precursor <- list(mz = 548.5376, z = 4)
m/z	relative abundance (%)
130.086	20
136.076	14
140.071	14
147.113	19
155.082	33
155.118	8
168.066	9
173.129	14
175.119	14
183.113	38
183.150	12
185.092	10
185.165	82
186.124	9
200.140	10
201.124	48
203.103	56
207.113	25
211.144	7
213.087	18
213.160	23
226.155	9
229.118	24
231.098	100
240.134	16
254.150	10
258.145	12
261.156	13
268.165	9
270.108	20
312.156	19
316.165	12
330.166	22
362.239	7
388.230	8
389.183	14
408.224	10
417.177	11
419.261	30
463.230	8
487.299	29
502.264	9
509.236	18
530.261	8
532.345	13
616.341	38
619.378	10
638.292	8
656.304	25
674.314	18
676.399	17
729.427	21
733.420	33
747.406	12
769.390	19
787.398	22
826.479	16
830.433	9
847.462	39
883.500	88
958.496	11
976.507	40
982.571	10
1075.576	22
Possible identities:
1. EKGPDFLVTEVENGGSLGSKK - 0.99
Elemental formula: C95H155N25O34
Mass error: +2.0 ppm
Intensity explained: 34%
Backbone bonds with an ion: 13 of 20
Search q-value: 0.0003
From protein: Pyruvate kinase (PKM, A0A3Q2I196)
Protein positions: 253-273
Species: Equus caballus
Interpreted peaks:
- 130.09: y1-NH3
- 147.11: y1
- 240.13: b2-H2O
- 258.15: b2
- 270.11: int GPD
- 312.16: int VTE-H2O
- 330.17: int VTE
- 362.24: y3
- 417.18: int GPDF
- 419.26: y4
- 509.24: b5-H2O
- 532.35: y5
- 619.38: y6
- 656.30: b6-H2O
- 674.31: b6
- 676.40: y7
- 733.42: y8
- 769.39: b7-H2O
- 787.40: b7
- 830.43: y9-NH3
- 847.46: y9
- 958.50: y10-H2O
- 976.51: y10
- 1075.58: y11
Probable co-eluting peptide: IVGPLEVNVR, charge 2, m/z 548.33; its peaks: y1 175.12, b2 213.16, y3 388.23, y4 487.30, y5 616.34, y6 729.43, y7 826.48, y8 883.50, y9 982.57

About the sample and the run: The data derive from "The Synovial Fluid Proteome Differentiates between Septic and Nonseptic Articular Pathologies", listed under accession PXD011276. The sample under study is from Equus caballus. Experimental condition: material: synovial fluid; health: healthy; collection: post mortem, abattoir; extract: ProteoMiner low-abundance protein enrichment, on-bead tryptic digest. Enzymatic digestion was performed using trypsin. Run on Q Exactive.